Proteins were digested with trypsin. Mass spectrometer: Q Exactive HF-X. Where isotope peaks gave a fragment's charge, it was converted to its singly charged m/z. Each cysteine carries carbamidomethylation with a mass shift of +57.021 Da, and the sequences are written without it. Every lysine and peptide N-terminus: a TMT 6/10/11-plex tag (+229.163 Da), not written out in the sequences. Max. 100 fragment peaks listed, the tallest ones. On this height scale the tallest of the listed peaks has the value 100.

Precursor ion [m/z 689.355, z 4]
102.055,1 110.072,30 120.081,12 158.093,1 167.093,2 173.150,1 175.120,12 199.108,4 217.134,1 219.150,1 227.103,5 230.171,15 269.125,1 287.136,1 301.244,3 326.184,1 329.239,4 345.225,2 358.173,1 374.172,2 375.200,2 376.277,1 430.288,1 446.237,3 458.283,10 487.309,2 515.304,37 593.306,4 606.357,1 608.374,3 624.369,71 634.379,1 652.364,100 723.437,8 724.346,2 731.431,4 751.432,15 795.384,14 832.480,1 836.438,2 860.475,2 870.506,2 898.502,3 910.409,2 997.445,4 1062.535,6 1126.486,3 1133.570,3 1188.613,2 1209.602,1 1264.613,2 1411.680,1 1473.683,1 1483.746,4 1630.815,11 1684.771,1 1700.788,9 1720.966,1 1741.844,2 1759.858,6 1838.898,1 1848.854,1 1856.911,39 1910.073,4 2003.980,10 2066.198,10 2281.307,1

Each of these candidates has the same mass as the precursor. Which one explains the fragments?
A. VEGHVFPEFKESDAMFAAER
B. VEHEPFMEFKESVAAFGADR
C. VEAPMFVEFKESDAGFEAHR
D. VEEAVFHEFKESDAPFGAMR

A, i.e. VEGHVFPEFKESDAMFAAER.

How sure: 0.99
Identified fragments: y1 (175.12), y3 (375.20), y4 (446.24), y5 (593.31), y6 (724.35), y7 (795.38), y8 (910.41), y9 (997.45), y10 (1126.49), y11 (1483.75), y12 (1630.82), y13 (1759.86), y14 (1856.91), y15 (2003.98), b1 (329.24), b2 (458.28), b3 (515.30), b4 (652.36), b5 (751.43), b6 (898.50), y1-NH3 (158.09), y2-NH3 (287.14), y3-NH3 (358.17), y13-H2O (1741.84), y14-H2O (1838.90), a1 (301.24), a2 (430.29), a3 (487.31), a4 (624.37), a5 (723.44), a6 (870.51), int PE-CO (199.11), int PE (227.10), int FPE (374.17), int EFK (634.38), int PEFK (731.43), int PEFKE (860.48), imm(E) (102.06), imm(H) (110.07), imm(F) (120.08), intact tag (230.17)